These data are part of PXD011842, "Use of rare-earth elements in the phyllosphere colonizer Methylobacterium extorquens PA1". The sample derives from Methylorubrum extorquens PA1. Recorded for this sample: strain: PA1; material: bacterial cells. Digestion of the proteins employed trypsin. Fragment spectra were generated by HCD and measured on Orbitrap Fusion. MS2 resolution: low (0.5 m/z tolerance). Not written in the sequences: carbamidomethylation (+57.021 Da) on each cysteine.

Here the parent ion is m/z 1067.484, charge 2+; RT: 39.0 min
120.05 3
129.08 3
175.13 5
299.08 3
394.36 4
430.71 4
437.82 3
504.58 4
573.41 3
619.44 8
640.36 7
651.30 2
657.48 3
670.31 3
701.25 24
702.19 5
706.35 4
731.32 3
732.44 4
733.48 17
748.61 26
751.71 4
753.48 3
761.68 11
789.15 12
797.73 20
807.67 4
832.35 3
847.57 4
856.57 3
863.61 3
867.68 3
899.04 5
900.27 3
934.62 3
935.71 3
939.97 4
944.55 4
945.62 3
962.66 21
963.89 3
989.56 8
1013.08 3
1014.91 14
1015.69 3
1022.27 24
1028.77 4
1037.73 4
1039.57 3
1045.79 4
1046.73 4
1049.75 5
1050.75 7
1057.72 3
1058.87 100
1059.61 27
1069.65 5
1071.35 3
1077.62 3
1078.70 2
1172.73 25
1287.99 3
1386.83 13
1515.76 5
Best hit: YTFEQPKYDVDECRQR - 99%
Molecular formula: C92H136N26O31S; Matched intensity: 49%; Bond coverage: 8 of 15; Species: Methylorubrum extorquens; Stretches of unproven order: Y1-T2, F3-E4, P6-Y8, C13-R16
Peak assignments:
* 394.36 = b(3)-H2O
* 619.44 = y(4)
* 733.48 = y(11)++
* 748.61 = y(5)
* 797.73 = y(12)++
* 863.61 = y(6)
* 935.71 = y(14)++
* 944.55 = y(7)-H2O
* 962.66 = y(7)
* 1039.57 = b(8)-H2O
* 1057.72 = b(8)
* 1058.87 = prec-H2O++
* 1077.62 = y(8)
* 1172.73 = b(9)
* 1386.83 = b(11)
* 1515.76 = b(12)